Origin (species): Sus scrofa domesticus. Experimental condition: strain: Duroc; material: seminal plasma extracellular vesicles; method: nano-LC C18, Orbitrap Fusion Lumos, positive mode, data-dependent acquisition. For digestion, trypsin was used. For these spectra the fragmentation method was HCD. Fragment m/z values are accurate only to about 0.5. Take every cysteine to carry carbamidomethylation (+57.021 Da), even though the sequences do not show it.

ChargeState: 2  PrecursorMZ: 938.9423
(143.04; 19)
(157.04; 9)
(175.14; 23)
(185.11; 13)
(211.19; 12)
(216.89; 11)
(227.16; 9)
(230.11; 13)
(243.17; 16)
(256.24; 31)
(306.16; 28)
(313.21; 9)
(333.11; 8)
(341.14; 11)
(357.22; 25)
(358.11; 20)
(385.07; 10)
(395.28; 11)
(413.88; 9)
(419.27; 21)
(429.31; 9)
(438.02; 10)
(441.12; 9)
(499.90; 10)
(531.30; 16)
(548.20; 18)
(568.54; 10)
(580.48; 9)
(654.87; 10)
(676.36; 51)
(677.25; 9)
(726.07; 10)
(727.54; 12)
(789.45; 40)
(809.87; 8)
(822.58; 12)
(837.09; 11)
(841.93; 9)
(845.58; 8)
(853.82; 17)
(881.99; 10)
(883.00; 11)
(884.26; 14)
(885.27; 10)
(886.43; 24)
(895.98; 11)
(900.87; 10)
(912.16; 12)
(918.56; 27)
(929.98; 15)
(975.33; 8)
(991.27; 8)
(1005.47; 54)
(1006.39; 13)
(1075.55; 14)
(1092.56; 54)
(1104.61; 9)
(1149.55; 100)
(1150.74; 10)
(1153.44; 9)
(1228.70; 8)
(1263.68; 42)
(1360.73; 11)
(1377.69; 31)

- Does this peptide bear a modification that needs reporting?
  Nope.

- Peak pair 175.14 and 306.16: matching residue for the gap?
  Gap: 131.02 | Match: methionine (M) | Residue mass: 131.04

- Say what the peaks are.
    175.14 y1
  306.16 y2
  419.27 y3
  548.20 y4
  676.36 y5
  789.45 y6
  918.56 y7
  1005.47 y8
  1092.56 y9
  1149.55 y10
  1263.68 y11
  1377.69 y12
  143.04 b2
  256.24 b3
  157.04 y1-H2O
  531.30 y4-NH3
  1075.55 y9-NH3
  357.22 a4
  929.98 parent-H2O++
  677.25 y5 isotope
  1006.39 y8 isotope
  1150.74 y10 isotope

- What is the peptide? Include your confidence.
  1. AALEDNNGSSELQEIMR - 0.99

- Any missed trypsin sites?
  Zero missed sites.

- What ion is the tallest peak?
  The ion y10 gives the peak at m/z 1149.55; it corresponds to the last 10 residues (GSSELQEIMR), charge 1+.

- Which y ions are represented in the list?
  y1, y2, y3, y4, y5, y6, y7, y8, y9, y10, y11 and y12.